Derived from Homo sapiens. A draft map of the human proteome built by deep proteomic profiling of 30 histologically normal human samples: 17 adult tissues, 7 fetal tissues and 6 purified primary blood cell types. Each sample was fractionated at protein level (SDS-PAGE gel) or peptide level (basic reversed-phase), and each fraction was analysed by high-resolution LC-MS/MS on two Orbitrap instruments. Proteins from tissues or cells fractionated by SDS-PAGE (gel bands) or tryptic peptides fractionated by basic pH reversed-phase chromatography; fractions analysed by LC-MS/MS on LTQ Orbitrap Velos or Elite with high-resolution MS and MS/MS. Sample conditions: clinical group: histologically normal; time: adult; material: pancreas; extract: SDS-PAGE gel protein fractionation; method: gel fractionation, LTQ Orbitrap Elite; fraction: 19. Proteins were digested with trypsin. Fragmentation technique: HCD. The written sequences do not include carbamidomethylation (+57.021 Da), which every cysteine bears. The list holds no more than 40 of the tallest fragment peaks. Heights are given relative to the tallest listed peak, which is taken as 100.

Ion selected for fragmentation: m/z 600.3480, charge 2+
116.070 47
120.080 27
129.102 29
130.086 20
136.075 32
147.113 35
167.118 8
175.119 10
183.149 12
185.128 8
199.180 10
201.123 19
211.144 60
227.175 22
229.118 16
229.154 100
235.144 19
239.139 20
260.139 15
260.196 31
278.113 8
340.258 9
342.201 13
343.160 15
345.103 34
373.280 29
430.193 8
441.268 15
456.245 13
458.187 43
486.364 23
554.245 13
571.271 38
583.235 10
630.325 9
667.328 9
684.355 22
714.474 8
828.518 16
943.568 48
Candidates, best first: {"[Acetyl]-TLDNDILLIK": 0.99}
Mods: acetylation on the N-terminus | Calculated mass: 1198.6809 Da | Precursor error: +0.5 ppm | Protein: Trypsin-2 (PRSS2, P07478) | Location: 103-112 | Order taken from the database: T1-D3, D5-I6
Peak assignments: 229.15 a2 | 116.07 a1 | 458.19 int. LDND | 147.11 y1 | 345.10 int. DND | 260.20 y2 | 373.28 y3 | 129.10 y1-H2O | 486.36 y4 | 239.14 b2-H2O | 130.09 y1-NH3 | 828.52 y7 | 343.16 int. LDN | 456.25 int. NDIL | 342.20 int. DIL | 583.24 b5-H2O | 340.26 int. ILL | 714.47 y6